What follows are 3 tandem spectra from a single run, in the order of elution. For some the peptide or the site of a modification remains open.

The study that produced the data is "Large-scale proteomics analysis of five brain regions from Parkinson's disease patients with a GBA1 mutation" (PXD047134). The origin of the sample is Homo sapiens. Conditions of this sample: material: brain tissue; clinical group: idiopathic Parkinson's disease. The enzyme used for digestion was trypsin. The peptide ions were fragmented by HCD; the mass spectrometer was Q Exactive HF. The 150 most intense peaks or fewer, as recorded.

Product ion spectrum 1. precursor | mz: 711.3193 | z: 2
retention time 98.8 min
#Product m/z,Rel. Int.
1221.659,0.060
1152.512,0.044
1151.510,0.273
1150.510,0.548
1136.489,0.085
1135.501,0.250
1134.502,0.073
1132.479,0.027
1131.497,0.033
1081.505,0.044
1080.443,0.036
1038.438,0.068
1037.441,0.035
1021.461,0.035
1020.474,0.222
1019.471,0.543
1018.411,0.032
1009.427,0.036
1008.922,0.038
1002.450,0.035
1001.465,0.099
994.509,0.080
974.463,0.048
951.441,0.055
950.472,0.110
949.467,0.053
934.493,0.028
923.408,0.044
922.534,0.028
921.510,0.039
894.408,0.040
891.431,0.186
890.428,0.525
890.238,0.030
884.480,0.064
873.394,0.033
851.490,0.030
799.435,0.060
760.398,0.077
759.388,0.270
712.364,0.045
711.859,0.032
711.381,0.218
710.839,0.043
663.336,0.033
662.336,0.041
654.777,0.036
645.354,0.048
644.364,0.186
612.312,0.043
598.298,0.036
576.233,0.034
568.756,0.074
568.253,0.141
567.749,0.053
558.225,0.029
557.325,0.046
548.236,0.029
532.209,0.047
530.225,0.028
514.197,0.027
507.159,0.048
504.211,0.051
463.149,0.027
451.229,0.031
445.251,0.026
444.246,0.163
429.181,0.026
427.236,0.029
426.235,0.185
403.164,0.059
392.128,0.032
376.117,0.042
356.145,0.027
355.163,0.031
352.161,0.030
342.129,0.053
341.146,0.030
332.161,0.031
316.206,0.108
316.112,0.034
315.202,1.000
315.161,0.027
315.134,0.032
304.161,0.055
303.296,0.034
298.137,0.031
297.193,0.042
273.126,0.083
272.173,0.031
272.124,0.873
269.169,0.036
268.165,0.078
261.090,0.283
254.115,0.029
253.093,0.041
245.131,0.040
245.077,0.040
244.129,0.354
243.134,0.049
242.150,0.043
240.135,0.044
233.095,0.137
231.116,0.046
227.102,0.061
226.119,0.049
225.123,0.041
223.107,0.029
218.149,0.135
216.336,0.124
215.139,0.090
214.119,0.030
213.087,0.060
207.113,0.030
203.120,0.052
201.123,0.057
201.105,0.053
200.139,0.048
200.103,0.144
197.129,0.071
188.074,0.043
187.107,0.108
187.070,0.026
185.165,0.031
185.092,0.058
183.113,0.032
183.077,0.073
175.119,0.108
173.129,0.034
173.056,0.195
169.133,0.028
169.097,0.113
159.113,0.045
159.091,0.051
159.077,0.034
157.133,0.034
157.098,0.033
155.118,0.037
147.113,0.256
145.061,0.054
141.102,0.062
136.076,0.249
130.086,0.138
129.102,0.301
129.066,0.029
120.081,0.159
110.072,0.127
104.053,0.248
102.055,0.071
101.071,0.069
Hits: {"DGVMEMN(+0.98)SIEPAK": "98%"}
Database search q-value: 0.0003 | Protein match: Solute carrier family 2, facilitated glucose transporter member 3 (SLC2A3, P11169) | Protein's organism: Homo sapiens | Observed mass: 1420.624 Da | Residues whose order the peaks leave open: D1-G2
Identified fragments: 102.055 imm. E, 104.053 imm. M, 129.102 y1-18, 130.086 y1-17, 141.102 int PA-28, 145.061 a2, 147.113 y1, 157.098 int GV, 169.097 int PA, 173.056 b2, 200.139 y2-18, 201.123 y2-17, 203.120 int VM-28, 215.139 int IE-28, 218.149 y2, 225.123 int IE-18, 227.102 int EP, 231.116 int VM, 233.095 int ME-28, 243.134 int IE, 244.129 a3, 245.131 a3 13C, 254.115 b3-18, 261.090 int ME, 272.124 b3, 273.126 b3 13C, 297.193 y3-18, 298.137 int EPA, 315.202 y3, 316.206 y3 13C, 376.117 int EMN(+0.98), 392.128 int MEM, 403.164 b4, 426.235 y4-18, 427.236 y4-18 13C, 444.246 y4, 445.251 y4 13C, 463.149 int EMN(+0.98)S, 504.211 a5, 507.159 int MEMN(+0.98), 514.197 b5-18, 532.209 b5, 557.325 y5, 644.364 y6, 759.388 y7, 760.398 y7 13C, 873.394 y8-17, 890.428 y8, 891.431 y8 13C, 1001.465 y9-18, 1002.450 y9-17, 1019.471 y9, 1020.474 y9 13C, 1150.510 y10, 1151.510 y10 13C, 1152.512 y10 13C2

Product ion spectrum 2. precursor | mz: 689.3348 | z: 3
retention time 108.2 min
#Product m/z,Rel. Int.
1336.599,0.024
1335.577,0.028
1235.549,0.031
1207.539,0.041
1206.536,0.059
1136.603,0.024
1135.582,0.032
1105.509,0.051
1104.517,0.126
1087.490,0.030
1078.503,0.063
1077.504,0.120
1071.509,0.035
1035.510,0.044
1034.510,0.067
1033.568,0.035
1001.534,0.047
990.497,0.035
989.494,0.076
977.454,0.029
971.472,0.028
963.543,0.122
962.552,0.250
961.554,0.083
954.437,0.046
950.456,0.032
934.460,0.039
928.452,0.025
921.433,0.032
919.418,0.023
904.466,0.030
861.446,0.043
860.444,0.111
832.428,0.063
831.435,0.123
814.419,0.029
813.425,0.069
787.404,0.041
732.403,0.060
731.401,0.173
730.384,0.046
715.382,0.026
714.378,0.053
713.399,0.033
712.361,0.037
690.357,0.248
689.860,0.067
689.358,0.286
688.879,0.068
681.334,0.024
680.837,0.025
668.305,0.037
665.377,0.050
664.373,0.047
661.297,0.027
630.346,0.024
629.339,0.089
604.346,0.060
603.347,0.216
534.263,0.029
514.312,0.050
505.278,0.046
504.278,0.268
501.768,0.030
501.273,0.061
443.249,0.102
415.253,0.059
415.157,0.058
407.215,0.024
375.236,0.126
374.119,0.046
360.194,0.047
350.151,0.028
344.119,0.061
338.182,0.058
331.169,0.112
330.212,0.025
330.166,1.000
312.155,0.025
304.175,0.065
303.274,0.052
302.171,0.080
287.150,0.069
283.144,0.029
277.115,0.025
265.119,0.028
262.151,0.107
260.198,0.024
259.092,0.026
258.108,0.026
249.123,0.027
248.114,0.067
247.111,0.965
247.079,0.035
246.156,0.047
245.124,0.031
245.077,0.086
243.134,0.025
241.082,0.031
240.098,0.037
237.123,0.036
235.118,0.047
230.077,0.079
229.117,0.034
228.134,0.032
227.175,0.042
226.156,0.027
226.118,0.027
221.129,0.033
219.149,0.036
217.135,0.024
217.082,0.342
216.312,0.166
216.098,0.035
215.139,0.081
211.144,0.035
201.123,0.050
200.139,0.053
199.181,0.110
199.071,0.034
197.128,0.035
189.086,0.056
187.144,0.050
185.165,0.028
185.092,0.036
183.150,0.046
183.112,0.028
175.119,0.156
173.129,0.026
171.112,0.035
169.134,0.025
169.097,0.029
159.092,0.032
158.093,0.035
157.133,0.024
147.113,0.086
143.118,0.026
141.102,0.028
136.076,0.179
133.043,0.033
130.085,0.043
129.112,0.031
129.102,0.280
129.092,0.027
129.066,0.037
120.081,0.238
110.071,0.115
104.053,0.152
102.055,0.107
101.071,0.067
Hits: {"FRPIDTTMDEEQVELSR": "99%"}
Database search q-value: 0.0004 | Protein match: Calcineurin B homologous protein 3 (TESC, Q96BS2) | Protein's organism: Homo sapiens | Observed mass: 2064.983 Da | Residues whose order the peaks leave open: F1-R2, P3-I4
Identified fragments: 101.071 imm. Q, 102.055 imm. E, 104.053 imm. M, 120.081 imm. F, 129.112 imm. R, 158.093 y1-17, 175.119 y1, 245.124 y2-17, 262.151 y2, 287.150 b2-17, 302.171 y5^2, 304.175 b2, 312.155 int IDT-18, 330.166 int IDT, 331.169 int IDT 13C, 374.119 int DEE, 375.236 y3, 407.215 b7-18^2, 504.278 y4, 505.278 y4 13C, 514.312 b4, 603.347 y5, 604.346 y5 13C, 629.339 b5, 630.346 b5 13C, 668.305 b11^2, 713.399 y6-18, 714.378 y6-17, 715.382 y6-17 13C, 730.384 b6, 731.401 y6, 732.403 y6 13C, 813.425 b7-18, 814.419 b7-17, 831.435 b7, 860.444 y7, 861.446 y7 13C, 971.472 y8-18, 989.494 y8, 990.497 y8 13C, 1077.504 b9, 1078.503 b9 13C, 1087.490 y9-17, 1104.517 y9, 1206.536 b10, 1207.539 b10 13C, 1235.549 y10, 1335.577 b11, 1336.599 y11

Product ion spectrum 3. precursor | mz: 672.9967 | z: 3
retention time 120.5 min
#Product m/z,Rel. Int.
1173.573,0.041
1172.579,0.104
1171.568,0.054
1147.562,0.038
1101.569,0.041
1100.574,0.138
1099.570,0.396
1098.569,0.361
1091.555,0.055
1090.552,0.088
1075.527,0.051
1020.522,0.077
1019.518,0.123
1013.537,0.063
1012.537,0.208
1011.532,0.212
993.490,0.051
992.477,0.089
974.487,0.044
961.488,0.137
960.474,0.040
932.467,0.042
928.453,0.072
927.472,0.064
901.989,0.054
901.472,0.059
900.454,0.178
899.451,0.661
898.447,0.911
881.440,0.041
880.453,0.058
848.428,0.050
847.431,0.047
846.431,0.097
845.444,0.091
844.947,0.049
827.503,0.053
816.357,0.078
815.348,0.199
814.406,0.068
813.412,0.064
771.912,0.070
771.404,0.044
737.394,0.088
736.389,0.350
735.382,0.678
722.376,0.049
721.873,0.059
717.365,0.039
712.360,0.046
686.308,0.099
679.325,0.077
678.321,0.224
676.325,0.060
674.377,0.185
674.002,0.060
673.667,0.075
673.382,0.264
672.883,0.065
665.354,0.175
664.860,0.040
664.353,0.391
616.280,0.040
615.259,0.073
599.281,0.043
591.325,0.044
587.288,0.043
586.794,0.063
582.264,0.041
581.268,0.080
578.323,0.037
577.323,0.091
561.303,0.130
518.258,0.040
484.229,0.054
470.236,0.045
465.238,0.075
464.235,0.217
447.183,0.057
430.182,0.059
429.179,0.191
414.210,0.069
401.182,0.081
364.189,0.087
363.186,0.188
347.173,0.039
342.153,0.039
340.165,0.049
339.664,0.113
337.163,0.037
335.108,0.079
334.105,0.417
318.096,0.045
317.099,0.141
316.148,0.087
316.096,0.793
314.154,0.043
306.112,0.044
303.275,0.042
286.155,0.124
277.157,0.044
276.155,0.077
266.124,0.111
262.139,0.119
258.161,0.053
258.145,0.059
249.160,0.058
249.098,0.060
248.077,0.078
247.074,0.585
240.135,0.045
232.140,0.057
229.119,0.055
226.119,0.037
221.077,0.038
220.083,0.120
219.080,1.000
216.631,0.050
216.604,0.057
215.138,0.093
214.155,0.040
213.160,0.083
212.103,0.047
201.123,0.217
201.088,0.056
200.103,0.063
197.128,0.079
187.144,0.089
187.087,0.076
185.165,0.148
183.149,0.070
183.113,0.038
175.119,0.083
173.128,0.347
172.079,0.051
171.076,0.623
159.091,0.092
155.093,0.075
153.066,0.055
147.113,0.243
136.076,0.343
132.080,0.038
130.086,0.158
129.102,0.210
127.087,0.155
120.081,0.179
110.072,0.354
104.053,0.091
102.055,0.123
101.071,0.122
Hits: {"VWQLGSSSPN(+0.98)FTLEGHEK": "55%", "VWQLGSSSPNFTLEGHEK with an M+1 precursor": "20%"}
Observed mass: 2015.968 Da
Identified fragments (first sequence): 101.071 imm. Q, 102.055 imm. E, 110.072 imm. H, 120.081 imm. F, 129.102 y1-18, 130.086 y1-17, 147.113 y1, 159.091 imm. W, 258.145 y2-18, 258.161 a2, 276.155 y2, 286.155 b2, 414.210 b3, 470.236 y4, 581.268 y5-18, 582.264 y5-17, 586.794 y10^2, 599.281 y5, 712.360 y6, 813.412 y7, 960.474 y8, 1075.527 y9, 1172.579 y10, 1173.573 y10 13C